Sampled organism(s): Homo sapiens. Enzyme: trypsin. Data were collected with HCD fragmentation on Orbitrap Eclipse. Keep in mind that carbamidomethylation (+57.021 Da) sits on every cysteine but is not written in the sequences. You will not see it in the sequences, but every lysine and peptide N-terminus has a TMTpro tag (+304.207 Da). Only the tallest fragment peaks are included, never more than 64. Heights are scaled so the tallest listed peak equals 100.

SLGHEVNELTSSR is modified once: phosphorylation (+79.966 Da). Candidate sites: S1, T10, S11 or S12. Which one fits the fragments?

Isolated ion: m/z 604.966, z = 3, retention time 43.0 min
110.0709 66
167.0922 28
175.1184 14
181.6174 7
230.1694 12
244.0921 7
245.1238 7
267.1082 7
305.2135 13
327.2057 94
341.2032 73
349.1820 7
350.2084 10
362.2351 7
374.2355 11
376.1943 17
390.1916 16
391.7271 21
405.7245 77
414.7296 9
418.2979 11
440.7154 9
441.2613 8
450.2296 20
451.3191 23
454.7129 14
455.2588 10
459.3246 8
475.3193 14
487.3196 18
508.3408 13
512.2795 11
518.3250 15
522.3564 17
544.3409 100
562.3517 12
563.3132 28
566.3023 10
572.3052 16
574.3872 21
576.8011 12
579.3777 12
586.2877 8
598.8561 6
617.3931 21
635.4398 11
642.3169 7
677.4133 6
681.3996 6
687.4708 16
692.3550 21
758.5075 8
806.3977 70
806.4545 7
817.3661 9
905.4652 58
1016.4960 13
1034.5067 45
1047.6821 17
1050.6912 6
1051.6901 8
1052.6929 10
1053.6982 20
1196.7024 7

The assignment to S1 agrees with y7 at 806.3977, y8 at 905.4652 and y9 at 1034.5067, while the assignment to T10 does not. A modification at S1 accounts for y7 at 806.3977, y8 at 905.4652 and y9 at 1034.5067, whereas one at S11 does not. S1 accounts for y7 at 806.3977, y8 at 905.4652 and y9 at 1034.5067, which S12 cannot do. The modification is placed on S1, which gives S(ph)LGHEVNELTSSR.

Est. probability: 99%
Peak identities: 175.1184 y1 | 349.1820 y3 | 450.2296 y4 | 563.3132 y5 | 692.3550 y6 | 806.3977 y7 | 905.4652 y8 | 1034.5067 y9 | 586.2877 y10^2 | 642.3169 b3 | 390.1916 b4^2 | 454.7129 b5^2 | 245.1238 y2-NH3 | 1016.4960 y9-H2O | 487.3196 b2-H3PO4 | 544.3409 b3-H3PO4 | 681.3996 b4-H3PO4 | 341.2032 b4-H3PO4^2 | 405.7245 b5-H3PO4^2 | 455.2588 b6-H3PO4^2 | 512.2795 b7-H3PO4^2 | 576.8011 b8-H3PO4^2 | 572.3052 parent-H3PO4^3 | 244.0921 internal-NE | 267.1082 internal-HE | 110.0709 H immonium | 305.2135 whole tag